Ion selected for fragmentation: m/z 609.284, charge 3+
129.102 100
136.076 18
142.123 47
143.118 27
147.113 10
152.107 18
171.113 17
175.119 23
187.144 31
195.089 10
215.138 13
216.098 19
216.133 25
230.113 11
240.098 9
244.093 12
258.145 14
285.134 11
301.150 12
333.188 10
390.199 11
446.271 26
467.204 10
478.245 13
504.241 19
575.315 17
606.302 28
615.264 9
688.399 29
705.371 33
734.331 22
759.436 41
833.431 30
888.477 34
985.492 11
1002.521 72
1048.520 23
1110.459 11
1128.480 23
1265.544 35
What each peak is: 147.113 is y1 | 390.199 is y3 | 504.241 is y4 | 734.331 is y6 | 1128.480 is y10 | 1265.544 is y11 | 215.138 is b2 | 129.102 is y1-H2O | 258.145 is y2-H2O | 187.144 is a2 | 301.150 is internal TQA | 136.076 is Imm-Y
What it could be:
- LTQAFHGSSYTENNEK (confidence 0.90)
PTMs: none; Theoretical neutral mass: 1824.8279 Da; Matched intensity: 33%; Cleavages seen: 7 of 15; From protein: UPF0173 metal-dependent hydrolase BG04_1777 (BG04_1777, A0A0B6AXB6); Location: 103-118; Taxon: Priestia megaterium; Measured neutral mass: 1824.830 Da; Residues whose order the peaks leave open: L1-T2, Q3-F5, G7-Y10, T11-E12, N14-E15
Further peaks fit a co-eluting peptide: SKNEALEIASR (2+, m/z 609.33): 175.119 is y1 | 216.133 is b2 | 333.188 is y3 | 446.271 is y4 | 575.315 is y5 | 688.399 is y6 | 759.436 is y7 | 888.477 is y8 | 1002.521 is y9

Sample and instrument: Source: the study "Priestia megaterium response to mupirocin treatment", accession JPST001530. Sample: Priestia megaterium NBRC 15308 = ATCC 14581. The sample: strain: NBRC 15308 (ATCC 14581). The proteins were cleaved with trypsin. For these measurements the instrument was Q Exactive.